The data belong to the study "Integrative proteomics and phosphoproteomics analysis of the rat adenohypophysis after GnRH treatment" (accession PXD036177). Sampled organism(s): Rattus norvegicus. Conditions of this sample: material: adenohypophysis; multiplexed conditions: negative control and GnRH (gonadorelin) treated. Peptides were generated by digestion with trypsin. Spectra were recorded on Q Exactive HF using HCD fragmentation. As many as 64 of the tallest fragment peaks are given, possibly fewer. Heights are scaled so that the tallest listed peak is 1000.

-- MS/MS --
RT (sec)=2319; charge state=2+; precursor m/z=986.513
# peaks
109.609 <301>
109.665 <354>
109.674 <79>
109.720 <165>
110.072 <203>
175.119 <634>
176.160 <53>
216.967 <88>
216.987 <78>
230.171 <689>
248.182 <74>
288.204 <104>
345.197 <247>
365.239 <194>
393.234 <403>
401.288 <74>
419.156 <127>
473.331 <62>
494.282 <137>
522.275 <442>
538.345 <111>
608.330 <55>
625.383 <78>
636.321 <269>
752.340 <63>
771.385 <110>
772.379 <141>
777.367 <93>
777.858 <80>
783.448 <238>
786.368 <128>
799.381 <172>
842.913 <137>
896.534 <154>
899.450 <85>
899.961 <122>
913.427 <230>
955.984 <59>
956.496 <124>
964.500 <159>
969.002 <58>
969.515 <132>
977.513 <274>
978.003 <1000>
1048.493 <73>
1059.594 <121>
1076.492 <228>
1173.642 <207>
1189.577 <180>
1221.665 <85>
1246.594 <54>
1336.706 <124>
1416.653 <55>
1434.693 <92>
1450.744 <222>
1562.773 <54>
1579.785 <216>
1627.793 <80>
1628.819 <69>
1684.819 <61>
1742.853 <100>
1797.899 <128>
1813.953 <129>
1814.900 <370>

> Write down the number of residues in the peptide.
14 amino acid residues.

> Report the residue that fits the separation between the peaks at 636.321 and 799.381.
Delta = 163.060; match: tyrosine (Y) (residue mass 163.063).

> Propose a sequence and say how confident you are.
[+229.1629]-YENYNYLGTSHLLR
Chance of being right: 0.99
Also possible: none

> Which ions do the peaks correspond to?
110.072: imm. H | 175.119: y1 | 230.171: intact tag | 288.204: y2 | 365.239: a1 | 393.234: b1 | 401.288: y3 | 494.282: a2 | 522.275: b2 | 538.345: y4 | 608.330: a3 | 625.383: y5 | 636.321: b3 | 771.385: a4 | 777.367: b11-H2O++ | 777.858: b11-NH3++ | 783.448: y7 | 786.368: b11++ | 799.381: b4 | 842.913: b12++ | 896.534: y8 | 899.450: b13++ | 913.427: b5 | 977.513: precursor-H2O++ | 978.003: precursor-NH3++ | 1048.493: a6 | 1059.594: y9 | 1076.492: b6 | 1173.642: y10 | 1189.577: b7 | 1246.594: b8 | 1336.706: y11 | 1416.653: b10-H2O | 1434.693: b10 | 1450.744: y12 | 1562.773: y13-NH3 | 1579.785: y13 | 1684.819: b12 | 1797.899: b13